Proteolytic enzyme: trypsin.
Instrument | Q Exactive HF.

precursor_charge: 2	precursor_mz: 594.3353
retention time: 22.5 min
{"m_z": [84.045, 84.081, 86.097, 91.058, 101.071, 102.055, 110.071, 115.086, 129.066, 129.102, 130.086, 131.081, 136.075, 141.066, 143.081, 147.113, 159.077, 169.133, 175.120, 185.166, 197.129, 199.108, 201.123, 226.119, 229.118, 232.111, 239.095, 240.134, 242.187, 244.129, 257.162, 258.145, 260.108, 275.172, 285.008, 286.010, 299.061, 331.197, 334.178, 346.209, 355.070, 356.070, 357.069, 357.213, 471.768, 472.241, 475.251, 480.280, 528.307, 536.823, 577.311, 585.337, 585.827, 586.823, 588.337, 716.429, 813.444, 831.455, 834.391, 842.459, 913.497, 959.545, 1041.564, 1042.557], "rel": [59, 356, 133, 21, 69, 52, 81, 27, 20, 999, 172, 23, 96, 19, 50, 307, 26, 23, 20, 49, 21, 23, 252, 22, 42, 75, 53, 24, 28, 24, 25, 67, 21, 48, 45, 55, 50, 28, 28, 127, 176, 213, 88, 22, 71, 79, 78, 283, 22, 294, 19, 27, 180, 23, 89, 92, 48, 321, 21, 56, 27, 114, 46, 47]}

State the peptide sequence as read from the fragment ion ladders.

The precursor is at m/z 594.3353, its charge is 2+, and its neutral mass is 1186.656 Da.

Start at 19.018 (water plus a proton) and follow the y series from the C-terminus:
y1 147.113: +128.095 = K
y2 275.172: +128.059 = Q
y3 346.209: +71.037 = A
y4 475.251: +129.042 = E
y5 588.337: +113.086 = L/I
y6 716.429: +128.092 = K
y7 831.455: +115.026 = D
y8 959.545: +128.090 = K
MH+ minus the last y ion: 228.12 = perhaps D + L/I, or E + V (order unknown)

Reading from the N-terminal end, the b series starts at a proton (1.007):
b2 229.118: +228.111 = perhaps D + L/I, or E + V, or M + P (order unknown)
b3 357.213: +128.095 = K
b4 472.241: +115.028 = D
b 842.459: +370.218 = a gap of unknown composition
b 913.497: +71.038 = A
b 1041.564: +128.067 = Q
Whole peptide (MH+, less water) minus the last b ion: 128.09 = K

From these steps alone: {228.111}KDKLEAQK. L stands for leucine or isoleucine, which have the same mass.

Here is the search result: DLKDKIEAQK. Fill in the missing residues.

DL weighs 228.111, for the gap of 228.111.
The whole peptide comes to 1186.656 Da, against 1186.656 measured.

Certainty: 0.99
Assigned peaks:
immonium E-H2O	84.045
immonium K-NH3	84.081
immonium L/I	86.097
immonium Q	101.071
immonium E	102.055
y1-H2O	129.102
y1-NH3	130.086
y1	147.113
a2	201.123
b2	229.118
int. LK	242.187
int. KD	244.129
y2-H2O	257.162
y2-NH3	258.145
y2	275.172
y3	346.209
b3	357.213
y8-NH3^2+	471.768
b4	472.241
y4	475.251
y8^2+	480.280
y9-NH3^2+	528.307
y9^2+	536.823
precursor-NH3^2+	585.827
y5	588.337
y6	716.429
y7-H2O	813.444
y7	831.455
b7	842.459
b8	913.497
y8	959.545
b9	1041.564